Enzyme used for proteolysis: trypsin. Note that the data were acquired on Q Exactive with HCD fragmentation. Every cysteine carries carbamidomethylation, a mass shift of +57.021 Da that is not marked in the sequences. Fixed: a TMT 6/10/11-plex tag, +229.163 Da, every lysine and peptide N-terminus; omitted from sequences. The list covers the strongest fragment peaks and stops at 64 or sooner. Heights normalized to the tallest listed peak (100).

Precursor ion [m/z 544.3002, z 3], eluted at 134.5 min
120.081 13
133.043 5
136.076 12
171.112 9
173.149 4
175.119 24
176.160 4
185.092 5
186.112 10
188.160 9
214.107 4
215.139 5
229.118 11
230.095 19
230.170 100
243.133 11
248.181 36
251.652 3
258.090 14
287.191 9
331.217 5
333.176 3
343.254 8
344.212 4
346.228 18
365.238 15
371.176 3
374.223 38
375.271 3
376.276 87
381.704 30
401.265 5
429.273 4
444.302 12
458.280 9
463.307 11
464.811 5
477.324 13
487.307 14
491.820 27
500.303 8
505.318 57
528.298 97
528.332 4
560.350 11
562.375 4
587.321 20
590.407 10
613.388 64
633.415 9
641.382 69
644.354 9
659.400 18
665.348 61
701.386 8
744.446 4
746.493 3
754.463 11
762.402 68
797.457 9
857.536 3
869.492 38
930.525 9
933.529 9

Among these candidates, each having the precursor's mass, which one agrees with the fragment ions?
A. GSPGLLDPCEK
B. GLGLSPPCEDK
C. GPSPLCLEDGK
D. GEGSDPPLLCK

Chosen: A (GSPGLLDPCEK).

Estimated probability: 0.99
Fragment annotation: 133.043 is imm C(cam) | 171.112 is int. GL | 185.092 is int. SP | 229.118 is int. LD | 230.095 is int. PC-CO | 230.170 is tag ion | 258.090 is int. PC | 287.191 is b(1) | 333.176 is y(3)++ | 346.228 is a(2) | 374.223 is b(2) | 376.276 is y(1) | 381.704 is y(4)++ | 487.307 is y(2)-H2O | 500.303 is a(4) | 505.318 is y(2) | 528.298 is b(4) | 613.388 is a(5) | 641.382 is b(5) | 665.348 is y(3) | 754.463 is b(6) | 762.402 is y(4) | 869.492 is b(7)